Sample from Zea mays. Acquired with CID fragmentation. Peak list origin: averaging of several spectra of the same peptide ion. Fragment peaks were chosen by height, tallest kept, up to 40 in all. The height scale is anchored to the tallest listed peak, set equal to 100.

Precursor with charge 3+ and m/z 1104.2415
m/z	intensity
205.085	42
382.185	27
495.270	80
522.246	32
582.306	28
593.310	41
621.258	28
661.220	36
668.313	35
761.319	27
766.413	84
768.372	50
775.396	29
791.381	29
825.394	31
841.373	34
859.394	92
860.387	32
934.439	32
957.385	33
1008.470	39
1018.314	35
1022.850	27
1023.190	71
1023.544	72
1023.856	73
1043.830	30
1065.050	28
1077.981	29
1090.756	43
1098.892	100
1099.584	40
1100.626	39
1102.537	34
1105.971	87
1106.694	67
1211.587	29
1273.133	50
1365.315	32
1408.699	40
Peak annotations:
m/z 1273.133: y23²⁺
m/z 1408.699: y26²⁺ +SAL
m/z 1022.850: y28³⁺ +HI
m/z 382.185: b3 +MIH
m/z 495.270: b4 +I
m/z 582.306: b5 +S
m/z 766.413: b7 +AL
m/z 825.394: b15²⁺
m/z 1102.537: b10-H2O
m/z 1023.190: y28³⁺ isotope
Suggested sequence: MIHISALPQEISEEAILNHLSEHGTVVNTK (toss-up)